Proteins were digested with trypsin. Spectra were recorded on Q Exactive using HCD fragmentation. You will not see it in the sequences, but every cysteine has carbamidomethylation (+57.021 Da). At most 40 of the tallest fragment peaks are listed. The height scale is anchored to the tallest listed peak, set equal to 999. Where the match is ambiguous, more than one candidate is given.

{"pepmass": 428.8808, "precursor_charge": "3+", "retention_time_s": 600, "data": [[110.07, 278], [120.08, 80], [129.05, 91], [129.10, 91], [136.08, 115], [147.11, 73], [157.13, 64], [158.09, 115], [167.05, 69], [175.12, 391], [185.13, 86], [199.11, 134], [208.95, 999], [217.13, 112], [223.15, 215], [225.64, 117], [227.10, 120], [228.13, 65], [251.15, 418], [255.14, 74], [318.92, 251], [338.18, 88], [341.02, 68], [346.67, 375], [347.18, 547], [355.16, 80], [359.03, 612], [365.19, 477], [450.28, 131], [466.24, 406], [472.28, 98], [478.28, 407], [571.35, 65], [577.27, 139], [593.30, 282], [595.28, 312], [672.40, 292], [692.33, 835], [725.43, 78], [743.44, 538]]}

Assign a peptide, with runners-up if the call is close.
HLNIDPEQYR (confidence 99%)

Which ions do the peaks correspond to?
imm. H: 110.07
imm. Y: 136.08
y1-NH3: 158.09
y1: 175.12
internal-PE-CO: 199.11
a2: 223.15
internal-PE: 227.10
internal-LN: 228.13
b2: 251.15
y2: 338.18
y5++: 346.67
b3-H2O: 347.18
internal-PEQ: 355.16
b3: 365.19
a4: 450.28
y3: 466.24
b4: 478.28
y4-H2O: 577.27
b5: 593.30
y4: 595.28
y5: 692.33

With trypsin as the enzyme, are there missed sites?
Count: 0.

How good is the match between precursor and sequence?
The m/z should be 428.8826 in theory, so the error is -4.1 ppm.

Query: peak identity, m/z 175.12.
The signal at m/z 175.12 corresponds to y1, namely the last residue (R), charge 1+.

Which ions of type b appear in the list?
b2, b3, b4 and b5.